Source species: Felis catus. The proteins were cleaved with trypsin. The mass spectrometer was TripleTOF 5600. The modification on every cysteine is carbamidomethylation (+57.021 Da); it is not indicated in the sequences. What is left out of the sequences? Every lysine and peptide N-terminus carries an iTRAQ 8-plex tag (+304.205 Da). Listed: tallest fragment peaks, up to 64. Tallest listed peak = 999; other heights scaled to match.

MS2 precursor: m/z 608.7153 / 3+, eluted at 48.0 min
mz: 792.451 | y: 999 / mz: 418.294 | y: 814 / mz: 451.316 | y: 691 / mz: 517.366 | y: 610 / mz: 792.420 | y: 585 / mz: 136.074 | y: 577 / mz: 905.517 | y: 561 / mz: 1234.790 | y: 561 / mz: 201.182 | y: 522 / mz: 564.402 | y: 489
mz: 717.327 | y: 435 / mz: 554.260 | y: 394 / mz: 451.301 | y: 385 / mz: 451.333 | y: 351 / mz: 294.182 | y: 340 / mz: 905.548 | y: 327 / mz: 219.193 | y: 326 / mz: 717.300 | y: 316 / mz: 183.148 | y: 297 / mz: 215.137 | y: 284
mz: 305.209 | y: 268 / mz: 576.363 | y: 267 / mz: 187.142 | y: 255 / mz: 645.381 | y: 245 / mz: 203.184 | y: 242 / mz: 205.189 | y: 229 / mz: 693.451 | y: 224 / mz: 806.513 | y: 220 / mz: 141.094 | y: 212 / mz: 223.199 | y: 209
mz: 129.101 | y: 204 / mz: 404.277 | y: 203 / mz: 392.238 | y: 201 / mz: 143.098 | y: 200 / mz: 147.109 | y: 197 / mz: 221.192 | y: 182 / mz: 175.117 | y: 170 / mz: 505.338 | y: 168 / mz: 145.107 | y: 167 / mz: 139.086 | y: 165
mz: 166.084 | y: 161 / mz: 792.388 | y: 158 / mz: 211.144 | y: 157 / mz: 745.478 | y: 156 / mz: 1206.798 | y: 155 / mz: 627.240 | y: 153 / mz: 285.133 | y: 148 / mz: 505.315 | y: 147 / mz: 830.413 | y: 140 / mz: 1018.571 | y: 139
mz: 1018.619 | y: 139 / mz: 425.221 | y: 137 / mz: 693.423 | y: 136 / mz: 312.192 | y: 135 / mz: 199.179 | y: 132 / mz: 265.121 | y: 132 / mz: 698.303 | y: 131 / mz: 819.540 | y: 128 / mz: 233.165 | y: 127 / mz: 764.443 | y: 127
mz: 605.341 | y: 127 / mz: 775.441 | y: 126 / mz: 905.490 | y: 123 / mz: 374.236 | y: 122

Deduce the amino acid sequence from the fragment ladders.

Neutral precursor mass: 1823.124 Da, from m/z 608.7153 at charge 3+.

With water plus a proton (19.018) as the starting point, the y ladder from the C-terminus reads:
y1 451.316: +432.298 = K(+304.21)
y2 564.402: +113.086 = L/I
y3 693.451: +129.049 = E
From: last y ion; to: whole peptide (MH+); difference: 1130.68 = a gap (residues unknown)

b series, N-terminal end first, starting from the mass of a proton (1.007):
b1 392.238: +391.231 = S with the terminal +304.21
b2 505.338: +113.100 = L/I
b3 576.363: +71.025 = A
b5 792.451: +216.088 = a gap consistent with D + T, or E + S
b6 905.517: +113.066 = L/I
b7 1018.619: +113.102 = L/I

Across the two ladders, b 1018.619 to the complement of y 693.451: 113.07 = L/I

Putting the steps together: SLA[216.088]LLLELK. This is not a full sequence. Each L may be isoleucine.

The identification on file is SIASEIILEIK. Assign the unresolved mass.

The gap of 216.088 is SE, calculated 216.075.
The peptide's calculated mass is 1823.123 Da.

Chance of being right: 99%
Fragment assignments: 792.451 = b5 | 451.316 = y1 | 905.517 = b6 | 564.402 = y2 | 451.301 = y5-H2O++ | 576.363 = b3 | 645.381 = b4-H2O | 693.451 = y3 | 806.513 = y4 | 392.238 = b1 | 505.338 = b2 | 1018.619 = b7 | 764.443 = a5